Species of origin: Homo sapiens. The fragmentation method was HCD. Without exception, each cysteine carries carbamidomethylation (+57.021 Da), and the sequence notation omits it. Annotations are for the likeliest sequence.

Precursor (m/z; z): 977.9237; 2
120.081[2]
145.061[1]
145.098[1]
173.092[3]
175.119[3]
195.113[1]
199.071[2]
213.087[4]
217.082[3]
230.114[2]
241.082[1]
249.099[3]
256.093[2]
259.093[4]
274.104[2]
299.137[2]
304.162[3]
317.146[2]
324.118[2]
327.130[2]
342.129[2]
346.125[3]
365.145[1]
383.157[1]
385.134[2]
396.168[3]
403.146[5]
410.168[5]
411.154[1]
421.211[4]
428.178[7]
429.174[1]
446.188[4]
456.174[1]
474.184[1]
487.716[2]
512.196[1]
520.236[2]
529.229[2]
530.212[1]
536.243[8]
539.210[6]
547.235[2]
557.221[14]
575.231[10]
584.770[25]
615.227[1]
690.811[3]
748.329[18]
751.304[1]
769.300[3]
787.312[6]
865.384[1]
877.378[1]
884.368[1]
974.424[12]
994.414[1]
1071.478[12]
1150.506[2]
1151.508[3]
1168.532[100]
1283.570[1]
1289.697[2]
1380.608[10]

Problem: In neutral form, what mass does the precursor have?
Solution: 1953.833 Da, where the mass equals 2 times (m/z − 1.00728).

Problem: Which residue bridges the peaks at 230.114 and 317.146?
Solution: Taking the difference yields 87.032, in agreement with serine (S), residue mass 87.032.

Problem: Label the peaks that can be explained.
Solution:
y1 +R	175.119
y2 +E	304.162
y4 +SE	520.236
y6 +PM	748.329
y7 +E	877.378
y8 +P	974.424
y9 +P	1071.478
y9^2+	536.243
y10 +P	1168.532
y10^2+	584.770
y11 +D	1283.570
y12 +P	1380.608
y12^2+	690.811
b2 +TA	173.092
b3 +G	230.114
b4 +S	317.146
b5 +E	446.188
b6 +E	575.231
b8 +PD	787.312
b9 +P	884.368
y10-NH3	1151.508
b4-H2O	299.137
b5-H2O	428.178
b6-H2O	557.221
b8-H2O	769.300
a2	145.098
a6	547.235
GS internal	145.061
PP internal	195.113
SE-H2O internal	199.071
PD internal	213.087
SE internal	217.082
EE-H2O internal	241.082
GSE-H2O internal	256.093
EE internal	259.093
GSE internal	274.104
EPD-H2O internal	324.118
EPD internal	342.129
SEE internal	346.125
GSEE internal	403.146
PPPE internal	421.211

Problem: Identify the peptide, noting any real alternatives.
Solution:
1) TAGSEEPDPPPEPMSEER [confident, 99%]

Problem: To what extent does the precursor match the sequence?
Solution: Theoretical m/z 977.9204; mass error +3.4 ppm.

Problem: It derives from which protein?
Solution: Hsp70-binding protein 1 (HSPBP1, Q9NZL4), residues 54 to 71.